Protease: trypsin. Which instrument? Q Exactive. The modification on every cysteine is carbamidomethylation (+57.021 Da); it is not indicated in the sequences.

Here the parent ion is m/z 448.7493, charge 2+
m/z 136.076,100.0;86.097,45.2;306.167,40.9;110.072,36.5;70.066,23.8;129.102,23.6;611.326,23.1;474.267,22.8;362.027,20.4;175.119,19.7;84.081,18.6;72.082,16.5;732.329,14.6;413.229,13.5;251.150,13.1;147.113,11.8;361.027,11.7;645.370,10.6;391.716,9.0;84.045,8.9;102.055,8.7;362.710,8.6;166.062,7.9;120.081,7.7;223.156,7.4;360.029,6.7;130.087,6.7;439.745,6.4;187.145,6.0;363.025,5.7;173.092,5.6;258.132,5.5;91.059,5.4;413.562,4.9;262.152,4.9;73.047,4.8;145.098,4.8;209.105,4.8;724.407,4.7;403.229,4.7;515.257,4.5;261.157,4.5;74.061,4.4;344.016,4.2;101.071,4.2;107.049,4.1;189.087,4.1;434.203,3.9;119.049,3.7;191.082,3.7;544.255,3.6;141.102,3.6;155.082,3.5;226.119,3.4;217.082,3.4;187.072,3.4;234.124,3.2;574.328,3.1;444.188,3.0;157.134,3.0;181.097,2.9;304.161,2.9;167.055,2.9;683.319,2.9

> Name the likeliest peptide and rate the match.
ATIHAVER, probability 99%

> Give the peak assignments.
{"72.082": "imm V", "74.061": "imm T", "84.045": "imm E-H2O", "86.097": "imm L/I", "102.055": "imm E", "110.072": "imm H", "145.098": "a2", "155.082": "b2-H2O", "173.092": "b2", "175.119": "y1", "304.161": "y2", "306.167": "y5^2+", "362.710": "y6^2+", "403.229": "y3", "413.229": "y7^2+", "439.745": "parent-H2O^2+", "474.267": "y4", "611.326": "y5", "724.407": "y6"}

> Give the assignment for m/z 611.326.
m/z 611.326: y5, the last 5 residues (HAVER), charge 1+.

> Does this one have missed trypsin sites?
It has none.